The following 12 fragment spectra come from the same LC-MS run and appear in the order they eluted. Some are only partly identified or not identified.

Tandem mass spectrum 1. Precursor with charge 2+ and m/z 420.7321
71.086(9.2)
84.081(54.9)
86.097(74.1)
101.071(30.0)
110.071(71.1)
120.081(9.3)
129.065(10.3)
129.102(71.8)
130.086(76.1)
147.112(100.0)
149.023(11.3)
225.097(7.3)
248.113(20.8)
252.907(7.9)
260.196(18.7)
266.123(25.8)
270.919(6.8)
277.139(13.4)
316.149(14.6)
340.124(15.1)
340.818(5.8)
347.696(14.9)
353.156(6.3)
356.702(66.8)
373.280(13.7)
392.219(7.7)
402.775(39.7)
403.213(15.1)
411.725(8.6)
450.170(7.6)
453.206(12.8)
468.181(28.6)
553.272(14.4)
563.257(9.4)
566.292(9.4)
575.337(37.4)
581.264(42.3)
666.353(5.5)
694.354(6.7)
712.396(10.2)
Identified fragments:
147.112  y1
130.086  y1-NH3
86.097  imm. L/I
129.102  y1-H2O
110.071  imm. H
356.702  y6^2+
84.081  imm. K-NH3
581.264  b5
101.071  a1
468.181  b4
260.196  y2
340.124  int. DSH
347.696  y6-H2O^2+
553.272  a5
373.280  y3
453.206  int. DSHI
712.396  y6
563.257  b5-H2O
411.725  parent-H2O^2+
450.170  b4-H2O
225.097  int. SH
694.354  b6
666.353  a6
Sequences that fit: {"QDSHIIK": "90%"}
Monoisotopic mass: 839.4501 Da
Share of listed intensity explained: 75%
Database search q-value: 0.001

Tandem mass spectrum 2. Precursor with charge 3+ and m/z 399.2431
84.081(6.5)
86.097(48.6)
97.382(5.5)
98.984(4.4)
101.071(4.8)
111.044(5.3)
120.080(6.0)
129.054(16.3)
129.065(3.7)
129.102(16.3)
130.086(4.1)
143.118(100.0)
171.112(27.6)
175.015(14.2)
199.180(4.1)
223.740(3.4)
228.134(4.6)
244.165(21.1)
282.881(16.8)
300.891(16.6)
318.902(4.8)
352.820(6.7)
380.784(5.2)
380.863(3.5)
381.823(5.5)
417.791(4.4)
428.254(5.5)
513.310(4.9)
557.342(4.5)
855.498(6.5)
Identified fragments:
143.118  a2
86.097  imm. L/I
171.112  b2
244.165  y2
129.102  y1-H2O
855.498  y8
84.081  imm. K-NH3
428.254  y8^2+
513.310  y10^2+
101.071  imm. Q
228.134  b3
130.086  y1-NH3
129.065  int. AG
Sequences that fit: {"GLGIAGQQVKPK": "90%"}
Monoisotopic mass: 1194.7085 Da
Share of listed intensity explained: 67%
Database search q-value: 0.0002

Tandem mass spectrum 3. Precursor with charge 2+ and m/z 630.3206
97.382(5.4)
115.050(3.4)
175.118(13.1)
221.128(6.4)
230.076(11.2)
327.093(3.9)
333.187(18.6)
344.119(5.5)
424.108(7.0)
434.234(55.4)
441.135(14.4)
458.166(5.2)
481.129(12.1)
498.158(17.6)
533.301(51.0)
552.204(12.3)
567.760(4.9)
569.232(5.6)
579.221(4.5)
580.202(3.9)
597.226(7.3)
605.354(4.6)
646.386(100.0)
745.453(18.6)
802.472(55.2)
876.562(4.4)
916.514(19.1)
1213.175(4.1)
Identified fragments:
646.386  y6
434.234  y4
802.472  y8
533.301  y5
916.514  y9
745.453  y7
333.187  y3
498.158  b6-NH3
441.135  b5-NH3
175.118  y1
230.076  b3
597.226  b7-NH3
344.119  b4
458.166  b5
327.093  b4-NH3
115.050  b2
Sequences that fit: {"GGDNNGVLVTGTR": "99%"}
Monoisotopic mass: 1258.6266 Da
Share of listed intensity explained: 84%
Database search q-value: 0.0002

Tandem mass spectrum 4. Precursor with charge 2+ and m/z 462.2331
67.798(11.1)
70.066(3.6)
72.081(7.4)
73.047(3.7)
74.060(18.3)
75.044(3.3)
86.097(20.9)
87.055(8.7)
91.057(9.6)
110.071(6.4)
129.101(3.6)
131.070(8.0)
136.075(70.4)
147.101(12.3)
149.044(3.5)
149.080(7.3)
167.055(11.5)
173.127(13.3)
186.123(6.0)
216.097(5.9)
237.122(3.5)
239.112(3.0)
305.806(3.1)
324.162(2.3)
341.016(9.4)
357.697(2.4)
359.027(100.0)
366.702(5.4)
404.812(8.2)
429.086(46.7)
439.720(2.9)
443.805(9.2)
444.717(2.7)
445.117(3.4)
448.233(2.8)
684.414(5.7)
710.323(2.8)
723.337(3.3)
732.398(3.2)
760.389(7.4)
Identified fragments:
136.075  imm. Y
86.097  imm. L/I
74.060  imm. T
87.055  imm. N
760.389  y6
237.122  a2
Sequences that fit: {"YTELNQR": "60%"}

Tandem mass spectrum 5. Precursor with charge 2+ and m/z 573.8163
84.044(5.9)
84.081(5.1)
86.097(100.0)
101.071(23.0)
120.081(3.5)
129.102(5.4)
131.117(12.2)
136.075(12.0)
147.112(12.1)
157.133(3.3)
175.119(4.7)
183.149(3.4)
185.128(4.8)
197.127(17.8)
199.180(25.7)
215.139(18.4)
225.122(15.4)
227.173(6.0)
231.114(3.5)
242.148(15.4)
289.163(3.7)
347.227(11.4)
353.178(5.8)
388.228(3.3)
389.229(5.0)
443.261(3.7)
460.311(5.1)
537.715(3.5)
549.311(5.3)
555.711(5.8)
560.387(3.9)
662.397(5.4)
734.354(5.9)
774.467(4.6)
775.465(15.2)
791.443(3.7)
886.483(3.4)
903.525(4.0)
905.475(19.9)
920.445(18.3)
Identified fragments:
86.097  imm. L/I
101.071  imm. Q
905.475  y7
242.148  b2
225.122  b2-NH3
84.044  imm. E-H2O
662.397  y5
549.311  y4
175.119  y1
791.443  y6
289.163  y2
120.081  imm. F
Sequences that fit: {"LQNELFINR": "99%"}
Monoisotopic mass: 1145.6193 Da
Share of listed intensity explained: 47%
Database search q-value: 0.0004

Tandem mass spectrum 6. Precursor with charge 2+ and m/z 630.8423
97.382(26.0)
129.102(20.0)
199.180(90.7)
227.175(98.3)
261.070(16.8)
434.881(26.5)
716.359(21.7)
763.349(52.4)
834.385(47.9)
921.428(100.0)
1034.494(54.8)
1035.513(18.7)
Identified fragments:
921.428  y9
227.175  b2
199.180  a2
1034.494  y10
763.349  y7
834.385  y8
Sequences that fit: {"LLLSASDDGTLR": "90%"}
Monoisotopic mass: 1259.6721 Da
Share of listed intensity explained: 77%
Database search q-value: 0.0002

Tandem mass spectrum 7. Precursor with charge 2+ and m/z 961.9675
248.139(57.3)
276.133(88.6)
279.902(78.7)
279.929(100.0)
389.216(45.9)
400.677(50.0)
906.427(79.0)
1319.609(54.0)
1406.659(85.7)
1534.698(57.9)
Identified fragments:
276.133  b2
1406.659  y12
906.427  y7
1534.698  y13
248.139  a2
1319.609  y11
389.216  b3
Sequences that fit: {"QFIQSGLNEEQTIEMR": "90%"}
Monoisotopic mass: 1921.9204 Da
Share of listed intensity explained: 67%
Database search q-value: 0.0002

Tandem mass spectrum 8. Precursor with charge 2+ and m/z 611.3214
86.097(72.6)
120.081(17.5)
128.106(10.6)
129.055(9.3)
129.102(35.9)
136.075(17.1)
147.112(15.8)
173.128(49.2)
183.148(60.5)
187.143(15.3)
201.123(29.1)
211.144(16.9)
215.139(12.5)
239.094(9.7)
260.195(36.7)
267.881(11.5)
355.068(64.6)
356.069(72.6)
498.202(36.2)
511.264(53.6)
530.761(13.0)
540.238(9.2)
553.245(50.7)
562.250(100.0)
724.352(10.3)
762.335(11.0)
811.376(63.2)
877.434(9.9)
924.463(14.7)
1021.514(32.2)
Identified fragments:
86.097  imm. L/I
811.376  y7
183.148  int. PL-CO
511.264  y9^2+
173.128  a2
260.195  y2
129.102  y1-H2O
1021.514  y9
201.123  b2
120.081  imm. F
211.144  int. PL
147.112  y1
924.463  y8
724.352  y6
Sequences that fit: {"VTPLSFSDDLK": "99%"}
Monoisotopic mass: 1220.6289 Da
Share of listed intensity explained: 53%
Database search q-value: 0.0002

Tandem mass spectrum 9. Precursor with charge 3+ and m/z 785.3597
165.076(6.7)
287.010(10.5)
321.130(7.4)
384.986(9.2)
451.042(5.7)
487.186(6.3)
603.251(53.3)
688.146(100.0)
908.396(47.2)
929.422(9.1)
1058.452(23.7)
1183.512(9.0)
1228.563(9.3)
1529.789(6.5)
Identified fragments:
908.396  y8
1058.452  b9
1228.563  b11
929.422  b8
1183.512  y11
Sequences that fit: {"IHGLDMFDEIGFAPDAEGEYK": "90%"}
Monoisotopic mass: 2353.0573 Da
Share of listed intensity explained: 32%
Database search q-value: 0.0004

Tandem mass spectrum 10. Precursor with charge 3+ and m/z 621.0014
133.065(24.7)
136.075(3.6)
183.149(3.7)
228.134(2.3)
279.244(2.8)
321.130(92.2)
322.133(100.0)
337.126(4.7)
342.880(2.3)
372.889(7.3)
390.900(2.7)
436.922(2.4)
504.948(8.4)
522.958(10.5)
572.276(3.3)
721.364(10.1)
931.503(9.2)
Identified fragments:
721.364  y6
931.503  y8
228.134  b2
Sequences that fit: {"INIEAEIFPITTNVMR": "60%"}

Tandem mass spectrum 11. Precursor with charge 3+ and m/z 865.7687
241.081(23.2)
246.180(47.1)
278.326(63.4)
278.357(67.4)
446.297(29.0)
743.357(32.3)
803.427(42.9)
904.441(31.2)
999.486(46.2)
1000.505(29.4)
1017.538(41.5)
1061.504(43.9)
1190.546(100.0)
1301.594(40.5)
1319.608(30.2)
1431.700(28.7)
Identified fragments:
1190.546  y10
246.180  y2
1061.504  y9
803.427  y7
1017.538  b10
1301.594  y11-NH3
904.441  b9
1000.505  b10-NH3
446.297  y4
1431.700  y12
Sequences that fit: {"FANNSLLSGIFLQEEENNESIVK": "90%"}
Monoisotopic mass: 2594.2864 Da
Share of listed intensity explained: 62%
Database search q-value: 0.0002

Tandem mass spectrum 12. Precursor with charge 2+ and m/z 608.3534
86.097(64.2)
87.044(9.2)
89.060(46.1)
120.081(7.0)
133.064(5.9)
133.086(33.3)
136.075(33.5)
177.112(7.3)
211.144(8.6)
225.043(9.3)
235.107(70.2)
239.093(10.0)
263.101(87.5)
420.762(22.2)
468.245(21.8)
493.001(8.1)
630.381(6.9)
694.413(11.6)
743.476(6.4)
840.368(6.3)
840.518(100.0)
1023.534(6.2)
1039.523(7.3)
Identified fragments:
840.518  y7
263.101  b2
235.107  a2
86.097  imm. L/I
420.762  y7^2+
468.245  int. PLQE
694.413  int. PLQELL
211.144  int. IP
120.081  imm. F
630.381  y5
Sequences that fit: {"DFIPLQELLK": "90%"}
Monoisotopic mass: 1214.6911 Da
Share of listed intensity explained: 68%
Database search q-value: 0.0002

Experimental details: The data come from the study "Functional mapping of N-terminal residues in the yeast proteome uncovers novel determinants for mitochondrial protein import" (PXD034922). Species: Saccharomyces cerevisiae. IgG affinity purification of protein A-tagged NAT subunits with ribosomes; overnight trypsin digestion; nanoLC C18 50 cm column, 98 min gradient; Q Exactive Plus, positive mode, Top20 data-dependent HCD. Sample details: strain: BY4741; material: cells; genotype: MAK3-protein A tagged; treatment: bait Mak3p (NatC); extract: IgG affinity purification of translating ribosomes (sel-TRAP). Peptides were generated by digestion with trypsin. The data were collected using HCD fragmentation.